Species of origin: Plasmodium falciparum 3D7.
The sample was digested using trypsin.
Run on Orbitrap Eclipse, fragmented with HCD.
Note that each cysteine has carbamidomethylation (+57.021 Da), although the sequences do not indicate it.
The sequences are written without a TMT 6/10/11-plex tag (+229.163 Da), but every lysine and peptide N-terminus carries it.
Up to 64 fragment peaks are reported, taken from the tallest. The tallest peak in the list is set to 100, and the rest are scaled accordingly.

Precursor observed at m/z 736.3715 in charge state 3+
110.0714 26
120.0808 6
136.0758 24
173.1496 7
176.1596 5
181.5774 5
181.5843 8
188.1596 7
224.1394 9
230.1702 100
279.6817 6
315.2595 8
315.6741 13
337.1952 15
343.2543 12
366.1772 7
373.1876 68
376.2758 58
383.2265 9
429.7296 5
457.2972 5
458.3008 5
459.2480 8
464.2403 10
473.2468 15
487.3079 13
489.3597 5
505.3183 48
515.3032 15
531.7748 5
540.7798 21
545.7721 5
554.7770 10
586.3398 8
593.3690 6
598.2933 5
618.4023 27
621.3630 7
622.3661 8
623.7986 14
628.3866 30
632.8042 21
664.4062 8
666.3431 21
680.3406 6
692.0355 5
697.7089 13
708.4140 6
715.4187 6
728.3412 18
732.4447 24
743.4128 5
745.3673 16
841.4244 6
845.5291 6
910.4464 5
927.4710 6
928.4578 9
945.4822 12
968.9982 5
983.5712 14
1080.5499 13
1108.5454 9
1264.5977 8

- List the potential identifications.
  ERDDISYSS(ph)LNLEK (prob. 90%) or ERDDISYS(ph)SLNLEK (prob. 10%)

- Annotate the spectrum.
  Y immonium (136.0758) | tag ion (230.1702) | b_3²⁺ (315.6741) | b_4²⁺ (373.1876) | y_1 (376.2758) | b_5²⁺ (429.7296) | b_6-H2O²⁺ (464.2403) | b_6²⁺ (473.2468) | y_2-H2O (487.3079) | y_2 (505.3183) | b_7-H2O²⁺ (545.7721) | b_7²⁺ (554.7770) | b_8²⁺ (598.2933) | y_3 (618.4023) | b_9-H3PO4²⁺ (632.8042) | y_4-NH3 (715.4187) | b_4-NH3 (728.3412) | y_4 (732.4447) | b_4 (745.3673) | b_5-NH3 (841.4244) | y_5 (845.5291) | b_6-H2O (927.4710) | b_6-NH3 (928.4578) | b_6 (945.4822) | a_7 (1080.5499) | b_7 (1108.5454) | b_9-H3PO4 (1264.5977)

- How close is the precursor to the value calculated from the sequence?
  Since the calculated m/z is 736.3714, the error works out to +0.1 ppm.

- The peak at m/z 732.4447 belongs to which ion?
  The ion observed at m/z 732.4447 is y_4. It represents the last 4 residues (NLEK), charge 1+.

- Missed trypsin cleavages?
  Total missed: 1 (after R2).

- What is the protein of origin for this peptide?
  Protein kinase, putative (PF3D7_0203100, O96134), residues 2452 to 2465.